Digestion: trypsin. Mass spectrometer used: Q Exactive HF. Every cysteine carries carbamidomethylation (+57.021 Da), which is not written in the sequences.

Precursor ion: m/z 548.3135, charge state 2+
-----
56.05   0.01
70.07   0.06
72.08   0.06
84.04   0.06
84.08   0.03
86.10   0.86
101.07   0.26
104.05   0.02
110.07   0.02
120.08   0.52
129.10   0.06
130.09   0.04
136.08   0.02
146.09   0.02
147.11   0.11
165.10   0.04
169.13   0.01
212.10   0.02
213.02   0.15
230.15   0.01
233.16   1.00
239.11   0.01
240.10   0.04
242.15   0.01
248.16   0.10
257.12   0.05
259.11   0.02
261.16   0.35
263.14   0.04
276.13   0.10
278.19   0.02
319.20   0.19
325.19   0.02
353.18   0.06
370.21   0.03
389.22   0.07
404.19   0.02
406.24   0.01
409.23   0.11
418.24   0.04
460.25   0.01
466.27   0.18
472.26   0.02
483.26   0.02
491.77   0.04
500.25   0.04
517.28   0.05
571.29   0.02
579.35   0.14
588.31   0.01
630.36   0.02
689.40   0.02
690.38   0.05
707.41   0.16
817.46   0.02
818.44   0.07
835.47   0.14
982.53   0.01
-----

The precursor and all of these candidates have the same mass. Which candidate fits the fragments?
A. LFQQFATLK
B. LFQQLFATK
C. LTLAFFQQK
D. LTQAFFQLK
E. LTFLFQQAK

LFQQLFATK, labeled B.

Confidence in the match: confident
Fragment ions: Imm-Q-NH3 (84.04); Imm-K-NH3 (84.08); Imm-L/I (86.10); Imm-Q (101.07); Imm-F (120.08); y1-H2O+ (129.10); y1-NH3+ (130.09); y1+ (147.11); y2-H2O+ (230.15); a2+ (233.16); internal-QL (242.15); y2+ (248.16); internal-QQ (257.12); b2+ (261.16); internal-FQ (276.13); y3+ (319.20); internal-QQL (370.21); b3+ (389.22); internal-FQQ (404.19); y7-H2O++ (409.23); y7++ (418.24); internal-QLFA (460.25); y4+ (466.27); y8-NH3++ (483.26); y8++ (491.77); b4-NH3+ (500.25); b4+ (517.28); y5+ (579.35); b5+ (630.36); y6-H2O+ (689.40); y6-NH3+ (690.38); y6+ (707.41); y7-H2O+ (817.46); y7-NH3+ (818.44); y7+ (835.47); y8+ (982.53)